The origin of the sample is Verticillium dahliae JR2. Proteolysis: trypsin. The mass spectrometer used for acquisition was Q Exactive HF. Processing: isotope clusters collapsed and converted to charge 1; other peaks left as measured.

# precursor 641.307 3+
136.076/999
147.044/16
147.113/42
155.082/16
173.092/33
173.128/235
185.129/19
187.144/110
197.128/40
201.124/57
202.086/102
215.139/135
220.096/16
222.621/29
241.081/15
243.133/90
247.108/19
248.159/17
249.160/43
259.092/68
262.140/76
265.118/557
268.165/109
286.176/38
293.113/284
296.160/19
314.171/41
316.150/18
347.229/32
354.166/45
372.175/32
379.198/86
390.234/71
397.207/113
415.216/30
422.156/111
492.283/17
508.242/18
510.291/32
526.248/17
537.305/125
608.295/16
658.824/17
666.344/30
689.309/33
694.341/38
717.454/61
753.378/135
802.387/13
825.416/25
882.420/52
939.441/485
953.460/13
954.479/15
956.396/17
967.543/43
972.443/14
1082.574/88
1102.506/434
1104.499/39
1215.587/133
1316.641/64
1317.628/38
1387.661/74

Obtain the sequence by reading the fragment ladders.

Precursor at m/z 641.307 and 3+, hence neutral mass 1920.899 Da.

y series, reading in from the C-terminus, initial value water plus a proton (19.018):
y1 147.113: +128.095 = K
y2 262.140: +115.027 = D
y3 390.234: +128.094 = K
y4 537.305: +147.071 = F
y5 666.344: +129.039 = E
y6 753.378: +87.034 = S
y7 882.420: +129.042 = E
y8 939.441: +57.021 = G
y9 1102.506: +163.065 = Y
y10 1215.587: +113.081 = L/I
y11 1316.641: +101.054 = T
Going from the last y ion to the whole peptide (MH+): 605.27 = a stretch of undetermined residues

b ions: N-terminus first, starting mass one proton (1.007):
b2 293.113: +292.106 = perhaps E + Y (order unknown)
b3 422.156: +129.043 = E

Joining the ladders at b 422.156 and y 1316.641: 184.12 = perhaps A + L/I (order unknown)

Partial sequence: <gap 292.106>E<gap 184.12>TLYGESEFKDK. Each L may be isoleucine.

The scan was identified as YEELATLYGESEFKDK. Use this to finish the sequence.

YE accounts for the 292.106 gap (calc. 292.106).
LA accounts for the 184.12 gap (calc. 184.121).
Peptide mass: 1920.899 Da (calculated).

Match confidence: 99%
Annotated peaks: 147.113: y1, 262.140: y2, 390.234: y3, 537.305: y4, 666.344: y5, 753.378: y6, 882.420: y7, 939.441: y8, 1102.506: y9, 1215.587: y10, 608.295: y10(2+), 1316.641: y11, 658.824: y11(2+), 694.341: y12(2+), 293.113: b2, 422.156: b3, 689.309: b6-H2O, 265.118: a2, 155.082: int. AT-H2O, 173.092: int. AT, 185.129: int. LA, 187.144: int. TL-CO, 197.128: int. TL-H2O, 215.139: int. TL, 241.081: int. EE-H2O, 243.133: int. EL, 259.092: int. EE, 268.165: int. LAT-H2O, 286.176: int. LAT, 296.160: int. ELA-H2O, 314.171: int. ELA, 354.166: int. EEL-H2O, 372.175: int. EEL, 415.216: int. ELAT, 136.076: Imm-Y